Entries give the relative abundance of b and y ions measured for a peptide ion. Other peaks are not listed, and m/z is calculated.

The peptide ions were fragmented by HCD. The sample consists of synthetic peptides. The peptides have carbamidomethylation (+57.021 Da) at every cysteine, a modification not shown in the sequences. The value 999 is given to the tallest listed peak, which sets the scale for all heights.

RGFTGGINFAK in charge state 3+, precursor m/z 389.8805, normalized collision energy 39
147.113 ... 999 [y1]
183.113 ... 90 [y3++]
214.130 ... 719 [b2]
218.150 ... 659 [y2]
240.134 ... 100 [y4++]
361.198 ... 579 [b3]
365.218 ... 310 [y3]
462.246 ... 270 [b4]
479.261 ... 410 [y4]
519.267 ... 270 [b5]
576.289 ... 719 [b6]
592.345 ... 50 [y5]
649.367 ... 70 [y6]
706.388 ... 60 [y7]
803.416 ... 40 [b8]

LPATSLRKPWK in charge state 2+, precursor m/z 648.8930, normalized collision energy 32
147.113 ... 70 [y1]
211.144 ... 130 [b2]
282.181 ... 60 [b3]
333.192 ... 40 [y2]
383.229 ... 10 [b4]
430.245 ... 110 [y3]
470.261 ... 10 [b5]
482.801 ... 20 [b9++]
508.306 ... 60 [y8++]
543.825 ... 70 [y9++]
558.340 ... 50 [y4]
575.840 ... 60 [b10++]
583.345 ... 240 [b6]
592.351 ... 999 [y10++]
739.446 ... 30 [b7]
827.525 ... 40 [y6]
867.541 ... 120 [b8]
914.557 ... 110 [y7]
1015.605 ... 170 [y8]
1086.642 ... 260 [y9]
1150.673 ... 30 [b10]
1183.695 ... 80 [y10]

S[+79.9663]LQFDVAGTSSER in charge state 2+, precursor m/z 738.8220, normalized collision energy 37
175.119 ... 260 [y1]
281.090 ... 40 [b2]
304.162 ... 20 [y2]
409.148 ... 130 [b3]
478.226 ... 100 [y4]
579.273 ... 100 [y5]
636.295 ... 559 [y6]
707.332 ... 829 [y7]
806.400 ... 629 [y8]
921.427 ... 579 [y9]
1068.496 ... 999 [y10]
1196.554 ... 50 [y11]

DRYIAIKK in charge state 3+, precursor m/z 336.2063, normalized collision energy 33
147.113 ... 180 [y1]
194.650 ... 20 [y3++]
230.168 ... 20 [y4++]
272.135 ... 999 [b2]
275.208 ... 420 [y2]
388.292 ... 110 [y3]
435.199 ... 689 [b3]
459.329 ... 220 [y4]
548.283 ... 200 [b4]
619.320 ... 120 [b5]

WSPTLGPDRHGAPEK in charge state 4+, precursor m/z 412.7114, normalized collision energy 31
147.113 ... 240 [y1]
187.108 ... 30 [y3++]
265.480 ... 10 [y7+++]
274.119 ... 100 [b2]
276.155 ... 50 [y2]
336.174 ... 150 [y9+++]
355.181 ... 140 [y10+++]
373.208 ... 500 [y3]
383.193 ... 20 [b10+++]
392.876 ... 30 [y11+++]
397.717 ... 110 [y7++]
426.558 ... 20 [y12+++]
444.245 ... 90 [y4]
458.909 ... 180 [y13+++]
472.219 ... 70 [b4]
487.920 ... 20 [y14+++]
501.267 ... 90 [y5]
503.757 ... 509 [y9++]
532.268 ... 999 [y10++]
585.303 ... 20 [b5]
588.810 ... 430 [y11++]
638.326 ... 40 [y6]
639.333 ... 390 [y12++]
794.427 ... 20 [y7]
909.454 ... 10 [y8]
1006.506 ... 10 [y9]
1063.528 ... 30 [y10]

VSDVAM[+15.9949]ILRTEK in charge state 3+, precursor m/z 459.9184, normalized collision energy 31
147.113 ... 250 [y1]
187.108 ... 360 [b2]
276.155 ... 40 [y2]
302.135 ... 240 [b3]
377.203 ... 60 [y3]
453.758 ... 100 [y7++]
489.276 ... 420 [y8++]
533.304 ... 150 [y4]
538.810 ... 300 [y9++]
596.324 ... 470 [y10++]
639.840 ... 999 [y11++]
646.388 ... 220 [y5]
759.472 ... 220 [y6]
906.508 ... 130 [y7]
977.545 ... 160 [y8]

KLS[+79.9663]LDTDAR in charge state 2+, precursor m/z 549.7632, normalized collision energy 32
175.119 ... 80 [y1]
242.186 ... 280 [b2]
246.156 ... 999 [y2]
361.183 ... 20 [y3]
462.231 ... 150 [y4]
577.258 ... 130 [y5]
637.296 ... 20 [b5]
690.342 ... 200 [y6]
853.370 ... 70 [b7]
857.340 ... 70 [y7]

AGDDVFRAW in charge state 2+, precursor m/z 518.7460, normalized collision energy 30
129.066 ... 180 [b2]
205.097 ... 90 [y1]
244.093 ... 200 [b3]
276.134 ... 70 [y2]
339.690 ... 10 [y5++]
359.120 ... 240 [b4]
432.235 ... 190 [y3]
458.188 ... 50 [b5]
579.304 ... 999 [y4]
678.372 ... 360 [y5]
761.358 ... 90 [b7]
793.399 ... 310 [y6]
832.395 ... 60 [b8]
908.426 ... 230 [y7]
965.448 ... 200 [y8]